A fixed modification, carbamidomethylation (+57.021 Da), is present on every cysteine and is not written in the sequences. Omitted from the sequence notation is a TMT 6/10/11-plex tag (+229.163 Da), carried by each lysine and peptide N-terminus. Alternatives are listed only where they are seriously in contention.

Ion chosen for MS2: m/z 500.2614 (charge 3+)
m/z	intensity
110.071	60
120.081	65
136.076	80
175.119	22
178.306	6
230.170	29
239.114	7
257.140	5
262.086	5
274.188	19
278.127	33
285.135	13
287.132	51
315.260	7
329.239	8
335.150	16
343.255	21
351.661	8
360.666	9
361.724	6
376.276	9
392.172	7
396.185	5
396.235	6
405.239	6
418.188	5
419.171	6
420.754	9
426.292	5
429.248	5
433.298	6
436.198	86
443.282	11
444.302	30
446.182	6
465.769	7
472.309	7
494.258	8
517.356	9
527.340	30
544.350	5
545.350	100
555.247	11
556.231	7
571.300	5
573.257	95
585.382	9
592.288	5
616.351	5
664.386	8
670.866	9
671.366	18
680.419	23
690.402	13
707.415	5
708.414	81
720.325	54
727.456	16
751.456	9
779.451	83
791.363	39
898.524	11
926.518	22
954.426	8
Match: LTTYAFHTCR - 99%
Cleavages seen: 9 of 9; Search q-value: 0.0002; Order taken from the database: none
Fragment ions:
b3 545.350
y4 573.257
y3 436.198
b5 779.451
b4 708.414
Y immonium 136.076
F immonium 120.081
H immonium 110.071
y5 720.325
y4(2+) 287.132
y6 791.363
y4-H2O(2+) 278.127
b2 444.302
b3-H2O 527.340
cleaved tag 230.170
a4 680.419
b6 926.518
y1 175.119
b1 343.255
y2 335.150
b4-H2O 690.402
int FH 285.135
a6 898.524
y4-H2O 555.247
a3 517.356
y5(2+) 360.666
a5 751.456
y7 954.426
y5-H2O(2+) 351.661
parent-H2O(3+) 494.258
y4-NH3 556.231
a1 315.260
int HT 239.114
y3-NH3 419.171
b2-H2O 426.292
int TC 262.086
y6(2+) 396.185
int FH-CO 257.140
y3-H2O 418.188

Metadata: The sample was prepared from Arabidopsis thaliana. Sample details: strain: Col-4; material: seedlings; genotype: wild type; medium: half-strength Murashige and Skoog, 1% sucrose, agar; fraction: 5. Proteolysis: trypsin. Measured on Orbitrap Fusion Lumos (HCD).